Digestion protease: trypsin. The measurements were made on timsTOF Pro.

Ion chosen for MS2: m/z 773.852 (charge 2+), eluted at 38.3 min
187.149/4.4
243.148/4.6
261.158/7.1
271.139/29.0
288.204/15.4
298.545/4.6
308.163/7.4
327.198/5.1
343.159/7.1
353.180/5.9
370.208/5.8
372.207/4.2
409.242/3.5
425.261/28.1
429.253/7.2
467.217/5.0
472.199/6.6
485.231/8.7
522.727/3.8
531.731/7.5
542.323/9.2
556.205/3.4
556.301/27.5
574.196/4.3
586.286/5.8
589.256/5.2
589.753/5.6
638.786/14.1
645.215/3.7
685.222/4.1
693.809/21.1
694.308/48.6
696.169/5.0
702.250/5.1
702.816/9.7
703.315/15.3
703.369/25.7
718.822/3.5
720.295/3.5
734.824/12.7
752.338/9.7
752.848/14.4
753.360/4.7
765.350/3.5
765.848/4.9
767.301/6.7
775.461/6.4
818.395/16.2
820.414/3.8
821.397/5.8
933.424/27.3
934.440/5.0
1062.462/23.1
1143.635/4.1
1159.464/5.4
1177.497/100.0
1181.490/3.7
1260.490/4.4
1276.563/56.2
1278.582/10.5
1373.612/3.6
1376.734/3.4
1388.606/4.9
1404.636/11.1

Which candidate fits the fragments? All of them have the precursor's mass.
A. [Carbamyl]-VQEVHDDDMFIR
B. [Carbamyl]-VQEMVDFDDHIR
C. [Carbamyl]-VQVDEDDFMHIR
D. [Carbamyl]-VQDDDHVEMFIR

Answer: C
Matched b and y ions per candidate: 6 for A, 7 for B, 18 for C and 6 for D.

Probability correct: 85%
Peak identities: 288.204 (y2 +IR); 425.261 (y3 +H); 556.301 (y4 +M); 703.369 (y5 +F); 818.395 (y6 +D); 933.424 (y7 +D); 467.217 (y7++); 1062.462 (y8 +E); 531.731 (y8++); 1177.497 (y9 +D); 589.256 (y9++); 1276.563 (y10 +V); 638.786 (y10++); 1404.636 (y11 +Q); 702.816 (y11++); 271.139 (b2 +[Carbamyl]-VQ); 370.208 (b3 +V); 485.231 (b4 +D); 522.727 (y8-H2O++); 1159.464 (y9-H2O); 693.809 (y11-H2O++); 694.308 (y11-NH3++); 353.180 (b3-NH3); 243.148 (a2); 765.350 (p-NH3++); 343.159 (internal-QVD); 589.753 (y9++ isotope); 703.315 (y11++ isotope); 765.848 (p-NH3++ isotope)